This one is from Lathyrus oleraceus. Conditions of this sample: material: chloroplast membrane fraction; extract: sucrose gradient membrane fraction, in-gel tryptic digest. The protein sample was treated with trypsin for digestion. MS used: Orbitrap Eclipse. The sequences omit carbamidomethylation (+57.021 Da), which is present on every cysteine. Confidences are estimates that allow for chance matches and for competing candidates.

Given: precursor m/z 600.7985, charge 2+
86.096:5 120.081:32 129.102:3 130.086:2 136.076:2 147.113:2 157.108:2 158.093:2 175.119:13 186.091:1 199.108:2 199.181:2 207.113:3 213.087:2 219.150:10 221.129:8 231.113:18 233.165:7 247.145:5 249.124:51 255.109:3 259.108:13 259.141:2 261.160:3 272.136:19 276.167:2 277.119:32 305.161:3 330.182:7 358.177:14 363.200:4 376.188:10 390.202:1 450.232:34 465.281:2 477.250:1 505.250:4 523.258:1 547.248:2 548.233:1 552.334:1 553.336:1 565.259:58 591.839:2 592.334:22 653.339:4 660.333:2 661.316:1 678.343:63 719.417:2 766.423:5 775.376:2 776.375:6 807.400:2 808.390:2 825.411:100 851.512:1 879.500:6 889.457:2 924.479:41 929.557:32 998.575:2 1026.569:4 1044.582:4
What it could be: {"EFVFLDSSTR": "99%"}
PTMs: none
Calculated mass: 1199.5823 Da
Error: +0.2 ppm
Explained intensity: 74%
Cleavages seen: 8 of 9
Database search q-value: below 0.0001
From protein: Protein clt2 (KIW84_051629, A0A9D5ADW5)
Precursor neutral mass: 1199.582 Da
Order not shown by the fragments: E1-F2
Annotated peaks: y1+ 175.119; y2+ 276.167; y3+ 363.200; y4+ 450.232; y5+ 565.259; y6+ 678.343; y7+ 825.411; y8+ 924.479; b2+ 277.119; b3+ 376.188; b4+ 523.258; y1-H2O+ 157.108; y1-NH3+ 158.093; y2-NH3+ 259.141; y5-H2O+ 547.248; y5-NH3+ 548.233; y6-H2O+ 660.333; y6-NH3+ 661.316; y7-H2O+ 807.400; y7-NH3+ 808.390; b2-H2O+ 259.108; b3-H2O+ 358.177; b4-H2O+ 505.250; a2+ 249.124; int FV-CO 219.150; int FL-CO 233.165; int FV 247.145; int FL 261.160; Imm-L/I 86.096; Imm-F 120.081
Apparently also in the isolation window: RDPLGNLIFR (2+), giving b2+ 272.136; b6+ 653.339; y6+ 719.417; b7+ 766.423; y8+ 929.557; b9+ 1026.569; y9+ 1044.582